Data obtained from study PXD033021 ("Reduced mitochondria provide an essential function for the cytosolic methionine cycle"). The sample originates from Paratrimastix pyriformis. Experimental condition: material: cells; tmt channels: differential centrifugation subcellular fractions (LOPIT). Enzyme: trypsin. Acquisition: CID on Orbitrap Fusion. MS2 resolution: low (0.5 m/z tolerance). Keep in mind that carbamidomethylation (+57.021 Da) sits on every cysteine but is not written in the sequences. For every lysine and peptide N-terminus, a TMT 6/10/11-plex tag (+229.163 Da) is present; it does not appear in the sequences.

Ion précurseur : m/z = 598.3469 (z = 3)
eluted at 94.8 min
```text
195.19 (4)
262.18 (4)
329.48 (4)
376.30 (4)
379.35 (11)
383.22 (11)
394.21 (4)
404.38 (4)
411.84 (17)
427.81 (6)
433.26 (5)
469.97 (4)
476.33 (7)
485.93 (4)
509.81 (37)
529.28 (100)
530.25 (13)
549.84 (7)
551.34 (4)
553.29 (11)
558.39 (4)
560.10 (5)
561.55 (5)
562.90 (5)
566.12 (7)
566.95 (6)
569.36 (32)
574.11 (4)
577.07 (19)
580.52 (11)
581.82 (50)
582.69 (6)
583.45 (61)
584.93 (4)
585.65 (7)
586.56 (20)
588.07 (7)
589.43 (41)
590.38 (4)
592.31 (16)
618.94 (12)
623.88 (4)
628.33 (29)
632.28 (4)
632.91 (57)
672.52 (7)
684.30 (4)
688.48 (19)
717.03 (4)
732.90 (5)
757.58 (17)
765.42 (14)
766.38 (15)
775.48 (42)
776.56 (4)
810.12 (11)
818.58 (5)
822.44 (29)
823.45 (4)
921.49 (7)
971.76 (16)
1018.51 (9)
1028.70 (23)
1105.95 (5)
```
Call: VFIVSPVGHVPQER
Est. probability: 0.99
Close rivals: -
Mods: only the fixed ones
Theoretical neutral mass: 1792.0198 Da
Error: -0.5 ppm
Share of listed intensity explained: 66%
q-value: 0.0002
From protein: Nitroreductase family protein (PAPYR_8698, A0ABQ8UDK8)
Taxon: Paratrimastix pyriformis
Residues the ladder does not order: P11-E13
Explained peaks: 529.28 y4; 628.33 y5; 765.42 y6; 383.22 y6²⁺; 822.44 y7; 411.84 y7²⁺; 921.49 y8; 1018.51 y9; 509.81 y9²⁺; 553.29 y10²⁺; 732.90 y13²⁺; 476.33 b2; 589.43 b3; 688.48 b4; 775.48 b5; 971.76 b7; 1028.70 b8; 583.45 b9²⁺; 632.91 b10²⁺; 810.12 b13²⁺; 757.58 b5-H2O; 623.88 b10-H2O²⁺; 592.31 parent-H2O³⁺; 530.25 y4+i; 590.38 b3+i; 776.56 b5+i; 823.45 y7+i